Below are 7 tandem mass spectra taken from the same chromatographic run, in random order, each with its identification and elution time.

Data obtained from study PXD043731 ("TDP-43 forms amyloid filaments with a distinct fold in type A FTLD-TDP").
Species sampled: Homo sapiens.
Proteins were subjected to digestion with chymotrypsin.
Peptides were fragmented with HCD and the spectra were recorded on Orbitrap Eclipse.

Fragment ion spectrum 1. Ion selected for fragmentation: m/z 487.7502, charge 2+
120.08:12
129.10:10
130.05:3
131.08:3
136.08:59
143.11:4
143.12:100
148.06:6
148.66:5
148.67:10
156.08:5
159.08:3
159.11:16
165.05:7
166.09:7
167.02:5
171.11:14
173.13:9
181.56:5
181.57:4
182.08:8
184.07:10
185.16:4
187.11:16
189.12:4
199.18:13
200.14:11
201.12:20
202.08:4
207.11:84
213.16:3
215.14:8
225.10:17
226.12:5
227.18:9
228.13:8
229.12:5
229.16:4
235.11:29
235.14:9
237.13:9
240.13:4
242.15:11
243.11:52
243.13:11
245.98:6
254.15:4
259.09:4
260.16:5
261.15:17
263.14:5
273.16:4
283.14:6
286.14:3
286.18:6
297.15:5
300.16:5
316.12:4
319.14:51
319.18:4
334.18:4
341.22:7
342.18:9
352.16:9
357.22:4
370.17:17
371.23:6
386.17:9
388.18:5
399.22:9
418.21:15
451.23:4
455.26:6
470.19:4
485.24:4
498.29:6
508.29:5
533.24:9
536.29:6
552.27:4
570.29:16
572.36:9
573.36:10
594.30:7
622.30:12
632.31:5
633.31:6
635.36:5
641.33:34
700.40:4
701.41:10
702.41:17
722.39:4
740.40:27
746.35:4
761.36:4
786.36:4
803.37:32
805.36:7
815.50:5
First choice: AYVADLVHS, probability 99%
Identified fragments: imm Y (136.08), a2 (207.11), y2-H2O (225.10), y4++ (228.13), b2 (235.11), y2 (243.11), int VAD (286.14), int ADL (300.16), b3 (334.18), y3 (342.18), int VADL (399.22), y4 (455.26), y5-H2O (552.27), y5 (570.29), y6 (641.33), y7-H2O (722.39), y7 (740.40)
Eluted at 43.4 min

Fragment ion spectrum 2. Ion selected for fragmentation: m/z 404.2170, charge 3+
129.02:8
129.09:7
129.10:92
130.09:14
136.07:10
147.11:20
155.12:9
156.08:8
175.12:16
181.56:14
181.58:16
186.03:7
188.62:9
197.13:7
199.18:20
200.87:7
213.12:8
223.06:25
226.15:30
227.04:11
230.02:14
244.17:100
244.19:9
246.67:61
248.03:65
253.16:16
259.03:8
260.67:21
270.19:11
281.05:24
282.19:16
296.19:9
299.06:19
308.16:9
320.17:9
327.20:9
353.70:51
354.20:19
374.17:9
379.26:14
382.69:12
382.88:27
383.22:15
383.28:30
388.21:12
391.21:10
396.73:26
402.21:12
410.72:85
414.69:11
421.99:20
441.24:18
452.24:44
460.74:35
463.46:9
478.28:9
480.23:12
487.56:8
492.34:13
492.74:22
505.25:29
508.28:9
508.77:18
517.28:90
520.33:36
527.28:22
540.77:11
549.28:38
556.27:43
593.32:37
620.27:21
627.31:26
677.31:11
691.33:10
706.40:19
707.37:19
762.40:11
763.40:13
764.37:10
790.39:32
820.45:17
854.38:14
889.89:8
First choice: LLRHADNM[+15.9949]PK, probability 99%
Identified fragments: y1-H2O (129.10), y1-NH3 (130.09), y1 (147.11), a2 (199.18), y2-H2O (226.15), y2 (244.17), b4++ (260.67), b5++ (296.19), y3-CH4SO (327.20), b6++ (353.70), y3-NH3 (374.17), y7-CH4SO++ (382.69), prec-CH4SO+++ (382.88), b3 (383.28), y3 (391.21), b7-NH3++ (402.21), b7++ (410.72), y7++ (414.69), y4-CH4SO (441.24), y8-CH4SO++ (460.74), int RHAD (480.23), a4 (492.34), y8++ (492.74), y4 (505.25), y9-CH4SO++ (517.28), b4 (520.33), y9-NH3++ (540.77), y9++ (549.28), y5-CH4SO (556.27), y5 (620.27), y6-CH4SO (627.31), b6 (706.40), y7-CH4SO (764.37), b7 (820.45)
Eluted at 13.0 min

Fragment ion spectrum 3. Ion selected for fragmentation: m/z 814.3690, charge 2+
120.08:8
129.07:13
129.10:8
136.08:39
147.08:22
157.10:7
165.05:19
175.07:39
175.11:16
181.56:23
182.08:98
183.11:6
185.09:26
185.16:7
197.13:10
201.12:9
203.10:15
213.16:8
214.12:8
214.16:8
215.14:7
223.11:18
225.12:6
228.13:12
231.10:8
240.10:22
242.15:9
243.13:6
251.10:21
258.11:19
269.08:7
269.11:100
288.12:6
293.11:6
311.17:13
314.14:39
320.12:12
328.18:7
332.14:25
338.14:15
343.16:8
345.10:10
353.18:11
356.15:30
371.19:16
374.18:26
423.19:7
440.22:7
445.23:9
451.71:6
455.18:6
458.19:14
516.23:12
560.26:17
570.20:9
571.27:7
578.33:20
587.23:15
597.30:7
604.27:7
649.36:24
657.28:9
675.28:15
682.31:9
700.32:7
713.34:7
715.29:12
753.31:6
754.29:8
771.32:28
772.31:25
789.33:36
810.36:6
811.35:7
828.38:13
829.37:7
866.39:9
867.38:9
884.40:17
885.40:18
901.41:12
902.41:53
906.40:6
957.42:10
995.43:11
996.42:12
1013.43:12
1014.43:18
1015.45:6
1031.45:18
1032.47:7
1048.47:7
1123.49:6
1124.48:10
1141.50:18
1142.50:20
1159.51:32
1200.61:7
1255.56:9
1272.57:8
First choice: TTEIDN[+0.9840]NIEQISSY, probability 95% or TTEIDNN[+0.9840]IEQISSY, probability 5%
Identified fragments, assuming the first: imm Y (136.08), int SS-CO (147.08), int SS (175.07), a2 (175.11), y1 (182.08), int IS-H2O (183.11), b2-H2O (185.09), int IS (201.12), b2 (203.10), int QI-CO (214.16), int EI-CO (215.14), int EI-H2O (225.12), int NI (228.13), int TE (231.10), int EQ-H2O (240.10), int QI (242.15), int EI (243.13), y2-H2O (251.10), int EQ (258.11), y2 (269.11), b3-H2O (314.14), b3 (332.14), y3-H2O (338.14), int N[+0.9840]NI (343.16), int DN[+0.9840]N (345.10), int IEQ-H2O (353.18), y3 (356.15), int IEQ (371.19), b4 (445.23), int IDN[+0.9840]N (458.19), b5 (560.26), b6-H2O (657.28), b6 (675.28), b7-H2O (771.32), b7-NH3 (772.31), b7 (789.33), b8-H2O (884.40), b8-H2O iso1 (885.40), b8 (902.41), b9-H2O (1013.43), b9-NH3 (1014.43), b9 (1031.45), b10-H2O (1141.50), b10-NH3 (1142.50), b10 (1159.51), b11-NH3 (1255.56)
Eluted at 68.2 min

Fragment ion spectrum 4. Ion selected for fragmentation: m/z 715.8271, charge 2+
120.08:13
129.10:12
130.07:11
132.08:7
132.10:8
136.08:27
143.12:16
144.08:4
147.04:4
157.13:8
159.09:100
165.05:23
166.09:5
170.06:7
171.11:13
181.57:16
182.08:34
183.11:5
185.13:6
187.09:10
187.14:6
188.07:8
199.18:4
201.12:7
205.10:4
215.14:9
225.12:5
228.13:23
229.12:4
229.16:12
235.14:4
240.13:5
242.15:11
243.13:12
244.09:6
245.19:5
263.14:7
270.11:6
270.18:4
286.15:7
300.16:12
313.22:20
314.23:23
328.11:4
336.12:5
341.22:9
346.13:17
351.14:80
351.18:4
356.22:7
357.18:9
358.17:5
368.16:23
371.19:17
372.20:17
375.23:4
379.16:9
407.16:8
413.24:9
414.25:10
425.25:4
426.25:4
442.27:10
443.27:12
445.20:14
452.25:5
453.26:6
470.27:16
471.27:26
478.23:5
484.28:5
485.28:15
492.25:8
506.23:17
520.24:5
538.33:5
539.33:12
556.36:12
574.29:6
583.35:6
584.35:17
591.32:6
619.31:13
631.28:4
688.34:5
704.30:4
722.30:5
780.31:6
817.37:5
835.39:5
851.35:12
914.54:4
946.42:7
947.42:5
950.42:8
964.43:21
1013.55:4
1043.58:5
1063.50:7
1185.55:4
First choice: IAGDYVSEEVWY, probability 99%
Identified fragments: imm Y (136.08), a2 (157.13), imm W (159.09), y1 (182.08), b2 (185.13), b3 (242.15), int AGD (244.09), int SEE-H2O (328.11), int GDY (336.12), int SEE (346.13), b4 (357.18), y2 (368.16), int AGDY (407.16), int VSEE (445.20), a5 (492.25), b5 (520.24), a6 (591.32), b6 (619.31), b8-H2O (817.37), b8 (835.39), b9-H2O (946.42), b9 (964.43), b10 (1063.50)
Eluted at 84.8 min

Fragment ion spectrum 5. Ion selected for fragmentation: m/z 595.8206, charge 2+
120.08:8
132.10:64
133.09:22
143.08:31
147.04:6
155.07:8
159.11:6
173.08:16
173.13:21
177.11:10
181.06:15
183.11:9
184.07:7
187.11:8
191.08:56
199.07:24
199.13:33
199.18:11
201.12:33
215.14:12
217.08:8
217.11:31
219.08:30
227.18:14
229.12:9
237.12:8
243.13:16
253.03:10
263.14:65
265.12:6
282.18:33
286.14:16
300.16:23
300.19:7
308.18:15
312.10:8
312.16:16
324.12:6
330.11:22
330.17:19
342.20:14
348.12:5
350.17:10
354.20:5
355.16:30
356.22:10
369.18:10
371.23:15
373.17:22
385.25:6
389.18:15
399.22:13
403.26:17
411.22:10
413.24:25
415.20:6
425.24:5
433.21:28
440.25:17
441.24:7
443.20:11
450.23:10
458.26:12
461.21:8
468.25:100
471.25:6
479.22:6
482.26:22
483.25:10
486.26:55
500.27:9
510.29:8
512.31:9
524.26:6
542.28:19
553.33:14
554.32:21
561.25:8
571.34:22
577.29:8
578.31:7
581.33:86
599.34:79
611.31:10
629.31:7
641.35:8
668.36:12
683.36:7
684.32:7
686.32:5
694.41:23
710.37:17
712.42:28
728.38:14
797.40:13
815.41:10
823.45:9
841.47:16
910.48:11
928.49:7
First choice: LSVADLIESML, probability 99%
Identified fragments: y1 (132.10), a2 (173.13), b2-H2O (183.11), b2 (201.12), y2 (263.14), b3-H2O (282.18), int VAD (286.14), int ADL (300.16), b3 (300.19), int IES-H2O (312.16), int ESM-H2O (330.11), int IES (330.17), int DLI (342.20), int ESM (348.12), y3 (350.17), int LIE (356.22), b4 (371.23), int SVAD (373.17), int VADL (399.22), int ADLI (413.24), a5 (458.26), y4-H2O (461.21), b5-H2O (468.25), int DLIE (471.25), y4 (479.22), b5 (486.26), a6 (571.34), b6-H2O (581.33), b6 (599.34), b7-H2O (694.41), b7 (712.42), b8-H2O (823.45), b8 (841.47), b9-H2O (910.48), b9 (928.49)
Eluted at 101.9 min

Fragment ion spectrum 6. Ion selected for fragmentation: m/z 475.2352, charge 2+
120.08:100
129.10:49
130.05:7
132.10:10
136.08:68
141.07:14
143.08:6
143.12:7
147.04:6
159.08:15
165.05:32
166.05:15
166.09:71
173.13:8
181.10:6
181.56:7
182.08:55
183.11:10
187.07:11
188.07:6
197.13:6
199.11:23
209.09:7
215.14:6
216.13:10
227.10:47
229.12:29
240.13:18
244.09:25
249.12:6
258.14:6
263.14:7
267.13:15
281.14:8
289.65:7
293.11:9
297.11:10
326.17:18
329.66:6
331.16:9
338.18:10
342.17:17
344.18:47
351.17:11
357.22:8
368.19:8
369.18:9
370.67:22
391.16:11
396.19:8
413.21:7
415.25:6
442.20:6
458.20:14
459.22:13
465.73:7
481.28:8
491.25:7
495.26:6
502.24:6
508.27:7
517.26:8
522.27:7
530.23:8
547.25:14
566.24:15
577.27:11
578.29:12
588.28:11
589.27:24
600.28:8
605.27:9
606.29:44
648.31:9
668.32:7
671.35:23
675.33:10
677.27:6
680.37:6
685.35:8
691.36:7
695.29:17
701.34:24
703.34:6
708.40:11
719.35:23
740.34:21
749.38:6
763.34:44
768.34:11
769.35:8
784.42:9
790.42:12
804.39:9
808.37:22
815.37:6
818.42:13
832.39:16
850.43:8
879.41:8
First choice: SKDQFPEV, probability 99%
Identified fragments: imm F (120.08), b2-NH3 (199.11), b2 (216.13), y2-H2O (229.12), y3-H2O (326.17), b3 (331.16), y3 (344.18), int DQF (391.16), b4-NH3 (442.20), b4 (459.22), y4 (491.25), a5 (578.29), b5-H2O (588.28), b5-NH3 (589.27), b5 (606.29), b6 (703.34), a7 (804.39), b7 (832.39)
Eluted at 39.6 min

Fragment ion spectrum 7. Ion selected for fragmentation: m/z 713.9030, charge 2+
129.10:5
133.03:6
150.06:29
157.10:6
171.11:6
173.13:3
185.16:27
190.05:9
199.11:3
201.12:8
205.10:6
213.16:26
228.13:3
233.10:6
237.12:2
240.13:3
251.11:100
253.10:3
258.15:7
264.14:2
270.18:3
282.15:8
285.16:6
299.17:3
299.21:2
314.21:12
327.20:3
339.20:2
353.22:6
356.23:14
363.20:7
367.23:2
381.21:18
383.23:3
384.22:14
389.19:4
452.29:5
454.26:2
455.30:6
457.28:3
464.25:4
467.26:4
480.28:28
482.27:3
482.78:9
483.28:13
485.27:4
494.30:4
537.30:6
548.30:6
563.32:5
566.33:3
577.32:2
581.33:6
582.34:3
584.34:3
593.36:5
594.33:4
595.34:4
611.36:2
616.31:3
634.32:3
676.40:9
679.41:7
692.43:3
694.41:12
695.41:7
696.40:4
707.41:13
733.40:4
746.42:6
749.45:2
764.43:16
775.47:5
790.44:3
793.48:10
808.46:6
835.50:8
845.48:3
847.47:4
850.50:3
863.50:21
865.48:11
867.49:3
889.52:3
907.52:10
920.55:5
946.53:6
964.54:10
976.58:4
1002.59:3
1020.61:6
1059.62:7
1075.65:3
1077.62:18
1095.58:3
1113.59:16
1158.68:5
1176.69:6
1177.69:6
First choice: LVTPPSVVGGLGVTM, probability 99%
Identified fragments: int VG-CO (129.10), y1 (150.06), int VG (157.10), int GL (171.11), int VT-CO (173.13), a2 (185.16), int TP (199.11), int VT (201.12), b2 (213.16), int GGL (228.13), y2-H2O (233.10), int GVT-H2O (240.13), y2 (251.11), int GVT (258.15), int PPS-H2O (264.14), int LGV (270.18), int PPS (282.15), int GGLG (285.16), b3 (314.21), int VGGL (327.20), int PPSV (381.21), int PSVV (383.23), y4-H2O (389.19), int PPSVV (480.28), int PPSVVG (537.30), b6-H2O (577.32), b6 (595.34), y7-H2O (616.31), y7 (634.32), b7-H2O (676.40), b7 (694.41), y8 (733.40), b8-H2O (775.47), b8 (793.48), b9 (850.50), b10-H2O (889.52), b10 (907.52), b11-H2O (1002.59), b11 (1020.61), b12-H2O (1059.62), b12 (1077.62), y12-H2O (1095.58), y12 (1113.59), b13-H2O (1158.68), b13 (1176.69), b13 iso1 (1177.69)
Eluted at 94.6 min